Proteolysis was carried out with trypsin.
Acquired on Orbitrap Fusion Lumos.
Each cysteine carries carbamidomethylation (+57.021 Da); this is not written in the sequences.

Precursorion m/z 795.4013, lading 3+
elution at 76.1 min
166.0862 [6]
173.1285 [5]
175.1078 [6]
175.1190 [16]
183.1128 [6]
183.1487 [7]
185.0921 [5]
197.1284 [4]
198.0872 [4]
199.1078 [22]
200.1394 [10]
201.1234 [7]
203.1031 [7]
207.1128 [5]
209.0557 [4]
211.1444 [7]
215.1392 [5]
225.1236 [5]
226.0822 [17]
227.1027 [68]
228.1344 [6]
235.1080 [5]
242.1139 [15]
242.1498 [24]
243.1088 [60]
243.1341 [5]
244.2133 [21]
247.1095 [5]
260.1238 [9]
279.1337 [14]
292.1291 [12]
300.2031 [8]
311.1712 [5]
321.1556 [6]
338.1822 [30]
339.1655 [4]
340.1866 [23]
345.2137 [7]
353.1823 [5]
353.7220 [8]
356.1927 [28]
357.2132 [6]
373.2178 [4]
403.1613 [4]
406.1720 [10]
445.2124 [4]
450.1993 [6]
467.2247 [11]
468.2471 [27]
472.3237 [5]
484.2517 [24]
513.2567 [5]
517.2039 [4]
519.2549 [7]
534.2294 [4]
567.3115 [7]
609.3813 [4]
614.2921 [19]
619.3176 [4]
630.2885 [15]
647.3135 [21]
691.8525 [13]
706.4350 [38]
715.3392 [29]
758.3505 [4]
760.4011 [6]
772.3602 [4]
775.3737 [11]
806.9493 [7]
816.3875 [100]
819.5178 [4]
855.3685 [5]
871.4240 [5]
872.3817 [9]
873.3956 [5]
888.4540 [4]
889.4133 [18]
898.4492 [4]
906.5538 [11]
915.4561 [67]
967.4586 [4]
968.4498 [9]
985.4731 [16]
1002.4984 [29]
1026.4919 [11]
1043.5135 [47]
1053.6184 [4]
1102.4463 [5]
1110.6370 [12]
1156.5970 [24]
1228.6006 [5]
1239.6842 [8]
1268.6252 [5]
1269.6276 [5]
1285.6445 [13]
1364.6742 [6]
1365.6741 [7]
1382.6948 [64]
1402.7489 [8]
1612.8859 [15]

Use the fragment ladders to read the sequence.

Neutral mass 2383.182 Da (precursor m/z 795.4013, 3+).

Series: y; read from: C-terminus; start: water plus a proton (19.018):
y1 175.1190: +156.1012 = R
y2 338.1822: +163.0632 = Y
y3 467.2247: +129.0425 = E
y4 614.2921: +147.0674 = F
y5 715.3392: +101.0471 = T
y6 816.3875: +101.0483 = T
y7 915.4561: +99.0686 = V
y8 1043.5135: +128.0574 = Q
y9 1156.5970: +113.0835 = L/I
y10 1285.6445: +129.0475 = E
y11 1382.6948: +97.0503 = P
From the last y ion to the intact peptide (MH+): 1001.49 = residues not identified by this step

b fragments, read from the N-terminus, starting with one proton (1.007):
b2 243.1088: +242.1015 = tentatively N + Q, order unknown
b3 356.1927: +113.0839 = L/I
b4 484.2517: +128.0590 = Q
b5 647.3135: +163.0618 = Y
b6 775.3737: +128.0602 = Q
b7 889.4133: +114.0396 = N
b8 1002.4984: +113.0851 = L/I
b10 1228.6006: +226.1022 = tentatively E + P, order unknown

These singly charged ions give only part of the sequence: {242.1015}LQYQNLPELQVTTFEYR. L is written for L/I.

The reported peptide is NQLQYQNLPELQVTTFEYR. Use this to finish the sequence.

Gap 242.1015 -> NQ (242.102)
Total: 2383.181 Da calculated, 2383.182 Da from the precursor.

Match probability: 99%
Fragment matches: 816.3875: y6 | 227.1027: internal PE | 915.4561: y7 | 1382.6948: y11 | 243.1088: b2 | 1043.5135: y8 | 338.1822: y2 | 1002.4984: b8 | 715.3392: y5 | 356.1927: b3 | 468.2471: internal PELQ | 484.2517: b4 | 242.1498: internal QL | 1156.5970: y9 | 340.1866: internal LPE | 199.1078: internal PE-CO | 647.3135: b5 | 614.2921: y4 | 889.4133: b7 | 226.0822: b2-NH3 | 175.1190: y1 | 985.4731: b8-NH3 | 630.2885: b5-NH3 | 691.8525: y11²⁺ | 1285.6445: y10 | 292.1291: internal QY | 467.2247: y3 | 775.3737: b6 | 1026.4919: y8-NH3 | 200.1394: internal NL-CO | 406.1720: internal YQN | 872.3817: b7-NH3 | 1365.6741: y11-NH3 | 183.1487: internal LP-CO | 519.2549: internal YQNL | 203.1031: internal TT | 567.3115: internal PELQV | 211.1444: internal LP | 201.1234: internal VT | 175.1078: internal TT-CO | 1364.6742: y11-H2O | 321.1556: y2-NH3 | 228.1344: internal NL | 450.1993: y3-NH3 | 183.1128: internal VT-H2O | 513.2567: y8-H2O²⁺ | 225.1236: internal EL-H2O | 1228.6006: b10 | 185.0921: internal TT-H2O | 1269.6276: y10-NH3 iso1 | 1268.6252: y10-NH3 | 215.1392: internal EL-CO | 243.1341: internal EL | 173.1285: internal VT-CO | 758.3505: b6-NH3 | 534.2294: internal QYQN | 339.1655: b3-NH3 | 619.3176: a5